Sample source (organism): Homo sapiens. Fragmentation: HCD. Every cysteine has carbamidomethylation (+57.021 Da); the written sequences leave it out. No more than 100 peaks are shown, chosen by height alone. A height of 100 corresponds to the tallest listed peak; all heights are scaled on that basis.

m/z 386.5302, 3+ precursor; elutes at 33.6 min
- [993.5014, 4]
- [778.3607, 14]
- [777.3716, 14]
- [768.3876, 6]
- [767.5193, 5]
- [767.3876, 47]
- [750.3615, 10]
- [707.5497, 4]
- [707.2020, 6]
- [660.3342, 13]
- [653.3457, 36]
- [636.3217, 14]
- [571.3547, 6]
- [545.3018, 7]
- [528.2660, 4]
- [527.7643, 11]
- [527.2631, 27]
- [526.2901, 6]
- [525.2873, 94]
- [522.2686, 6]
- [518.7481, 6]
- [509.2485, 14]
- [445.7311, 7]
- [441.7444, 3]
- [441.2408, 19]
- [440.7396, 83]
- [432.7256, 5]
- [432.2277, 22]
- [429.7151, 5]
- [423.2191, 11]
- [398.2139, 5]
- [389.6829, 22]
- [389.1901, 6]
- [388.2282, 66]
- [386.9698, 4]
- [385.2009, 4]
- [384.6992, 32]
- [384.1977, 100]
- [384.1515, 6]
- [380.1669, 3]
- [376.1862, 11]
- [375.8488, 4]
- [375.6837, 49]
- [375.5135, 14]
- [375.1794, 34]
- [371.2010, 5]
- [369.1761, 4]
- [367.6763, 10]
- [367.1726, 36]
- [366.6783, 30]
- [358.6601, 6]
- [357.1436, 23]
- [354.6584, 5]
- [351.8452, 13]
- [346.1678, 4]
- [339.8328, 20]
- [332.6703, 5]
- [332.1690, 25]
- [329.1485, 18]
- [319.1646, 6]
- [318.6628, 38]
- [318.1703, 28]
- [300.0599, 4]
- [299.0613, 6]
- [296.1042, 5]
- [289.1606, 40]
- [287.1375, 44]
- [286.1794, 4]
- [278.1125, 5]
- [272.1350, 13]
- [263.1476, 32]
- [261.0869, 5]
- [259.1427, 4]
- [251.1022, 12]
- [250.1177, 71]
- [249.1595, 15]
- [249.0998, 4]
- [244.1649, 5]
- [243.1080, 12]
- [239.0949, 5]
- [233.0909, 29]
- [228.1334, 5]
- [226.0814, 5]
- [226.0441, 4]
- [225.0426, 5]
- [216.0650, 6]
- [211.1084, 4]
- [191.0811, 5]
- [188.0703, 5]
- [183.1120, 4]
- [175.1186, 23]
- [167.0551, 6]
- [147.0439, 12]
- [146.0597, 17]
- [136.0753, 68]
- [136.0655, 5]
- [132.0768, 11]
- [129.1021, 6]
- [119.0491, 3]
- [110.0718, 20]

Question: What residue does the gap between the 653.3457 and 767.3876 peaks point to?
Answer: The gap amounts to 114.0419; the matching residue is asparagine (N) at residue mass 114.0429.

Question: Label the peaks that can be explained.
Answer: 175.1186: y1; 289.1606: y2; 388.2282: y3; 525.2873: y4; 263.1476: y4^2; 653.3457: y5; 767.3876: y6; 384.1977: y6^2; 440.7396: y7^2; 522.2686: y8^2; 278.1125: b2; 272.1350: y2-NH3; 371.2010: y3-NH3; 636.3217: y5-NH3; 318.6628: y5-NH3^2; 750.3615: y6-NH3; 375.6837: y6-NH3^2; 432.2277: y7-NH3^2; 261.0869: b2-NH3; 250.1177: a2; 228.1334: internal-LN; 243.1080: internal-NQ; 380.1669: internal-NQH; 110.0718: imm H; 136.0753: imm Y; 319.1646: y5-NH3^2 13C; 376.1862: y6-NH3^2 13C; 384.6992: y6^2 13C; 385.2009: y6^2 13C2; 432.7256: y7-NH3^2 13C; 441.2408: y7^2 13C; 441.7444: y7^2 13C2; 526.2901: y4 13C; 768.3876: y6 13C

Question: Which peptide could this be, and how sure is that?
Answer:
1. NYLNQHVNR (confidence 0.99)

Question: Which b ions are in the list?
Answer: b2.

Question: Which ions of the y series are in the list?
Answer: y1, y2, y3, y4, y5, y6, y7 and y8.

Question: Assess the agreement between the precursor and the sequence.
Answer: Theoretical m/z = 386.5319, thus error = -4.3 ppm.

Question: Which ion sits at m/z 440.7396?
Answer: m/z 440.7396 = y7^2; the last 7 residues (LNQHVNR), charge 2+.